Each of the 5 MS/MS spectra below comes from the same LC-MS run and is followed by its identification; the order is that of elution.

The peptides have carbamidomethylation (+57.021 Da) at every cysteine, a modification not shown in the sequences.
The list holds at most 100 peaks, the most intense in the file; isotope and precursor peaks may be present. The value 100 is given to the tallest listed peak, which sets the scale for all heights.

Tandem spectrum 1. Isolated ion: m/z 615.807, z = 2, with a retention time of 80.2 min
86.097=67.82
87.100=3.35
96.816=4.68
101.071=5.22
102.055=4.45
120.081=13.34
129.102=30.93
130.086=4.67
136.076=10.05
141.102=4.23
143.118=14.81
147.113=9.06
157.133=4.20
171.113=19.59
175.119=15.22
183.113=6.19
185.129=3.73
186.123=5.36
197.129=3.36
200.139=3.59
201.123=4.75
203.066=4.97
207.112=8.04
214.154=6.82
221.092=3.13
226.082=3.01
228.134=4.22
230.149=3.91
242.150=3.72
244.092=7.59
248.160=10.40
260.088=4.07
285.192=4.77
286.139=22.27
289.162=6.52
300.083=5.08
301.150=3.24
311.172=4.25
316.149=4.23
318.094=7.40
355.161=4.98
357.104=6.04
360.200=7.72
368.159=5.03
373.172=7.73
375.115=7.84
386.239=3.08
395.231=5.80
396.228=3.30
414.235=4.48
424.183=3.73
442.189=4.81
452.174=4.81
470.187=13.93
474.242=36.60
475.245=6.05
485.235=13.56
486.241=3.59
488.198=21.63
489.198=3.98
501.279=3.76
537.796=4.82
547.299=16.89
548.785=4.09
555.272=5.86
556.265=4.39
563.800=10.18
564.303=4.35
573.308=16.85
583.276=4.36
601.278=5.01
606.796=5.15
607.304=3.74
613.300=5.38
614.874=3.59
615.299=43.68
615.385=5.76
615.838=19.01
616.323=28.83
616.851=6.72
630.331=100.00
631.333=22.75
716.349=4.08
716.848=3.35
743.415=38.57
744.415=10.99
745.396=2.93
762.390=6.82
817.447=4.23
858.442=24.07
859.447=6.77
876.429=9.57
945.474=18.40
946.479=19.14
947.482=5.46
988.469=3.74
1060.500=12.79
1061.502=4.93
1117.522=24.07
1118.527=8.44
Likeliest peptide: LGDSDLGVNANR
Est. probability: 99%
Annotation: 175.119 y1 | 289.162 y2 | 360.200 y3 | 474.242 y4 | 573.308 y5 | 630.331 y6 | 743.415 y7 | 858.442 y8 | 945.474 y9 | 1060.500 y10 | 1117.522 y11 | 171.113 b2 | 286.139 b3 | 373.172 b4 | 488.198 b5 | 601.278 b6 | 613.300 y6-NH3 | 355.161 b4-H2O | 470.187 b5-H2O | 583.276 b6-H2O | 143.118 a2 | 606.796 parent-H2O²⁺ | 203.066 internal DS | 260.088 internal GDS | 300.083 internal DSD-H2O | 316.149 internal SDL | 318.094 internal DSD | 375.115 internal GDSD | 86.097 imm L/I | 87.100 imm L/I+i | 475.245 y4+i | 489.198 b5+i | 631.333 y6+i | 744.415 y7+i | 859.447 y8+i | 946.479 y9+i | 947.482 y9+2i | 1061.502 y10+i | 1118.527 y11+i

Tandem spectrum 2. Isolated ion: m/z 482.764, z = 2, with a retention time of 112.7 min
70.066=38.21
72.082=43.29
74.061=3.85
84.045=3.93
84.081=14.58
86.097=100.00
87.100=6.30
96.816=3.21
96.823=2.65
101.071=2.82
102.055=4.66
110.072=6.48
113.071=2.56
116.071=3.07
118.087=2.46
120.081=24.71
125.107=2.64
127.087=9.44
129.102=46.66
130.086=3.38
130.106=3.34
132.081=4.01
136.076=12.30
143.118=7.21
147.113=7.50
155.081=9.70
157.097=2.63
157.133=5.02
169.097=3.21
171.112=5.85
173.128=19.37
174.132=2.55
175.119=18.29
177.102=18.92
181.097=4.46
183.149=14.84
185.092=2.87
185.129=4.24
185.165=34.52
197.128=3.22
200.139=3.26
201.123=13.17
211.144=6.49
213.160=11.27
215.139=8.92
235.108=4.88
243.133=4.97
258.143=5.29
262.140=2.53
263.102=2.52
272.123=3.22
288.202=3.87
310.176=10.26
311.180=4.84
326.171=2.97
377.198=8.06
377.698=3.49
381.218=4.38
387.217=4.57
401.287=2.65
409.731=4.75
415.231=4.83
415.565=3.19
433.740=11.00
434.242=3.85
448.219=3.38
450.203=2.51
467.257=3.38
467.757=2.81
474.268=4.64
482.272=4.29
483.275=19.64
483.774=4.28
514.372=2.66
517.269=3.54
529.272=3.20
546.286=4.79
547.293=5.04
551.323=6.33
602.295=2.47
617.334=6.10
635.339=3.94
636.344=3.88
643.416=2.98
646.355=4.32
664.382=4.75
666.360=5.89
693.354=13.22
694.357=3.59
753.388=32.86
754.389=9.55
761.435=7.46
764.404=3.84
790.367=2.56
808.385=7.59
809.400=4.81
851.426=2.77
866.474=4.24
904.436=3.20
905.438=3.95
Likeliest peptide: LSFSQLNR
Est. probability: 98%
Annotation: 175.119 y1 | 617.334 y5 | 764.404 y6 | 851.426 y7 | 201.123 b2 | 173.128 a2 | 84.045 imm Q-NH3 | 86.097 imm L/I | 101.071 imm Q | 120.081 imm F | 87.100 imm L/I+i | 174.132 a2+i

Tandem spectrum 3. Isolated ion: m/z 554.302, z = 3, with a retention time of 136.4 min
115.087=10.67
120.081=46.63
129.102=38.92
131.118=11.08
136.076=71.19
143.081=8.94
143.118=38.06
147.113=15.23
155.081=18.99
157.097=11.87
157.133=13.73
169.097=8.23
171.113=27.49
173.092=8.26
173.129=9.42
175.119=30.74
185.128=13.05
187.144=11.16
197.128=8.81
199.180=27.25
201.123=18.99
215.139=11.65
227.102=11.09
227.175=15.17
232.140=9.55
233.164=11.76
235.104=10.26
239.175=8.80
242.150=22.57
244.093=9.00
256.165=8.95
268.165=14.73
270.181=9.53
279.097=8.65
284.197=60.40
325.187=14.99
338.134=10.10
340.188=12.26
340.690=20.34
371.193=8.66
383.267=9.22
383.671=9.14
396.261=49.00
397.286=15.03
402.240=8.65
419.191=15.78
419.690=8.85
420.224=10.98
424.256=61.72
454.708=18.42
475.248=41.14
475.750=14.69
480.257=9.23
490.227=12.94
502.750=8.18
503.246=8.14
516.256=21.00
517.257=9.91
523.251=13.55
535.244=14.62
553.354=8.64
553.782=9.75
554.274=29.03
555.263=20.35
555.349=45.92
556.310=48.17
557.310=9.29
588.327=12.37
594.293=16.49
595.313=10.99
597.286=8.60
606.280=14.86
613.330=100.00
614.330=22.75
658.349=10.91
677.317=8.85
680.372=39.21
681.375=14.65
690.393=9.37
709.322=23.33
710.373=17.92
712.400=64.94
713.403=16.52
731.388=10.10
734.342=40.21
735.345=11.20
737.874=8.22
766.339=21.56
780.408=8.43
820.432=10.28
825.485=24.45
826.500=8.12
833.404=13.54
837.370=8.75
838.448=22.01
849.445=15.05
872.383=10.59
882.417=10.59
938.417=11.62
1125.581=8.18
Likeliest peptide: LQEPELLGTPADHLK
Est. probability: 90%
Annotation: 147.113 y1 | 680.372 y6 | 340.690 y6²⁺ | 838.448 y8 | 242.150 b2 | 371.193 b3 | 597.286 b5 | 710.373 b6 | 129.102 y1-H2O | 820.432 y8-H2O | 588.327 y11-H2O²⁺ | 681.375 y6+i
Another precursor seems to contribute: GLLLVGPPGTGK (2+, m/z 554.84): 171.113 b2 | 284.197 b3 | 556.310 y6 | 613.330 y7 | 712.400 y8 | 825.485 y9

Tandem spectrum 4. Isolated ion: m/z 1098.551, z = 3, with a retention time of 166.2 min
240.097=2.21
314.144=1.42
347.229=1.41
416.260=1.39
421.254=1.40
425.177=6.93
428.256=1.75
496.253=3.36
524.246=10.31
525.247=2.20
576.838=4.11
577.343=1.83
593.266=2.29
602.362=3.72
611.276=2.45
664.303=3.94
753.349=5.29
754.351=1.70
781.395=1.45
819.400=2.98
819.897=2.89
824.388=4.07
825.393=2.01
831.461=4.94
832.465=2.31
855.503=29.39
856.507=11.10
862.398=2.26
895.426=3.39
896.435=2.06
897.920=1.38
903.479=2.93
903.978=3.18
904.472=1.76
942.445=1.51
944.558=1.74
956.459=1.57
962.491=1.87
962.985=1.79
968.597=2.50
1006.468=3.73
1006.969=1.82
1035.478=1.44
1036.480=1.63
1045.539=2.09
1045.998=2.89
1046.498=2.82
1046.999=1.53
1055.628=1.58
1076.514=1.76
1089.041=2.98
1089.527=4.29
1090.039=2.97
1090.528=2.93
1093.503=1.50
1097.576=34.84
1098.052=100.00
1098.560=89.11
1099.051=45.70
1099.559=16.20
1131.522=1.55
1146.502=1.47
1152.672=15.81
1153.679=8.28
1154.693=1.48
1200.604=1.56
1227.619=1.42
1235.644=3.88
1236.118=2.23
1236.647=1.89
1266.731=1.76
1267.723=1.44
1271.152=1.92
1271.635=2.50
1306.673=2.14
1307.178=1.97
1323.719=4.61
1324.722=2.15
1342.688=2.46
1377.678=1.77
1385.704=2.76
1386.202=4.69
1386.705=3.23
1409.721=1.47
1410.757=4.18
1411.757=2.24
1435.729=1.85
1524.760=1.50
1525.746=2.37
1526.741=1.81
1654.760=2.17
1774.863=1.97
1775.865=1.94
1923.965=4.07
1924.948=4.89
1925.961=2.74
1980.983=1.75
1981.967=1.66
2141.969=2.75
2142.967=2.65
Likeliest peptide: (pyro)-QQGQVSAAAASASQKEESAASGNPSLPGVSVLQR
Est. probability: 99%
Annotation: 416.260 y3 | 602.362 y5 | 855.503 y8 | 428.256 y8²⁺ | 968.597 y9 | 1055.628 y10 | 1152.672 y11 | 576.838 y11²⁺ | 1266.731 y12 | 1323.719 y13 | 1410.757 y14 | 1235.644 y25²⁺ | 1271.152 y26²⁺ | 1306.673 y27²⁺ | 1385.704 y29²⁺ | 240.097 b2 | 425.177 b4 | 524.246 b5 | 611.276 b6 | 753.349 b8 | 824.388 b9 | 895.426 b10 | 1525.746 b16 | 1654.760 b17 | 942.445 b20²⁺ | 2141.969 b23 | 593.266 b6-H2O | 664.303 b7-H2O | 1035.478 b12-H2O | 1036.480 b12-NH3 | 862.398 b18-H2O²⁺ | 897.920 b19-H2O²⁺ | 496.253 a5 | 314.144 internal QGQ | 525.247 b5+i | 577.343 y11²⁺+i | 754.351 b8+i | 825.393 b9+i | 856.507 y8+i | 896.435 b10+i | 1153.679 y11+i | 1307.178 y27²⁺+i | 1324.722 y13+i | 1386.202 y29²⁺+i | 1386.705 y29²⁺+2i | 1411.757 y14+i | 1526.741 b16+i | 2142.967 b23+i

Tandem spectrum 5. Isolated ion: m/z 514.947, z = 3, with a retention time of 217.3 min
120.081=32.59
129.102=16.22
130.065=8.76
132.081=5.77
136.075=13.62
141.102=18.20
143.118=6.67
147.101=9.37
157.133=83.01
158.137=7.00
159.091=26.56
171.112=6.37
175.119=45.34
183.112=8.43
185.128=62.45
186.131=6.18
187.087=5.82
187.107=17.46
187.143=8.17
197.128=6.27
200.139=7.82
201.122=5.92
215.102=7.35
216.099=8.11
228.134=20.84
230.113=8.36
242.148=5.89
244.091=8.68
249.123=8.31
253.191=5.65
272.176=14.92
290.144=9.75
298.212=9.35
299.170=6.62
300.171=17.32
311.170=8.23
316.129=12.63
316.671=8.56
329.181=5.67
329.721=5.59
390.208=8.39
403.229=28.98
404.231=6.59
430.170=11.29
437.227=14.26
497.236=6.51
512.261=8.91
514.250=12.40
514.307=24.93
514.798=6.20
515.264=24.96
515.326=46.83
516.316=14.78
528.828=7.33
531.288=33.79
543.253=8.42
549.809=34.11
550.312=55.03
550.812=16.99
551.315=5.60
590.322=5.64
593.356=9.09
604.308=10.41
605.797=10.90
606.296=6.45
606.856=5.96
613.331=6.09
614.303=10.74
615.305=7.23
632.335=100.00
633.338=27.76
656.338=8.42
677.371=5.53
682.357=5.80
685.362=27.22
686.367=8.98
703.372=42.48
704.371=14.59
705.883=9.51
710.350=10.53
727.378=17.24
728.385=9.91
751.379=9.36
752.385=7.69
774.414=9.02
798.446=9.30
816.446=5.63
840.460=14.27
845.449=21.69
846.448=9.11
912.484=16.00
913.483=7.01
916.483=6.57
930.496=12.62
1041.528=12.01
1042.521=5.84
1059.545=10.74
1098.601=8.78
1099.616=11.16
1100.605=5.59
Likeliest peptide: ALLWENLATQLDR
Est. probability: 99%
Annotation: 175.119 y1 | 290.144 y2 | 403.229 y3 | 531.288 y4 | 632.335 y5 | 316.671 y5²⁺ | 703.372 y6 | 930.496 y8 | 1059.545 y9 | 185.128 b2 | 298.212 b3 | 613.331 b5 | 727.378 b6 | 840.460 b7 | 685.362 y6-H2O | 798.446 y7-H2O | 912.484 y8-H2O | 1041.528 y9-H2O | 614.303 y10-H2O²⁺ | 710.350 b6-NH3 | 157.133 a2 | 200.139 internal NL-CO | 216.099 internal EN-CO | 228.134 internal NL | 230.113 internal TQ | 242.148 internal QL | 244.091 internal EN | 272.176 internal LW-CO | 299.170 internal NLA | 300.171 internal LW | 316.129 internal WE | 430.170 internal WEN | 543.253 internal LWEN | 159.091 imm W | 158.137 a2+i | 186.131 b2+i | 404.231 y3+i | 633.338 y5+i | 686.367 y6-H2O+i | 704.371 y6+i | 728.385 b6+i | 913.483 y8-H2O+i

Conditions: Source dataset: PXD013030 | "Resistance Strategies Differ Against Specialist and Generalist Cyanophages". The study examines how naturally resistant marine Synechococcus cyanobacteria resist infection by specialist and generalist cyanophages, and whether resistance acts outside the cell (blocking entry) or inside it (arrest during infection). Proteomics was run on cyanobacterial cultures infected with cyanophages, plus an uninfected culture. Sample details: organism: Synechococcus; treatment: uninfected. Cleaved with trypsin. The fragmentation method was HCD, and the measurements were made on Q Exactive.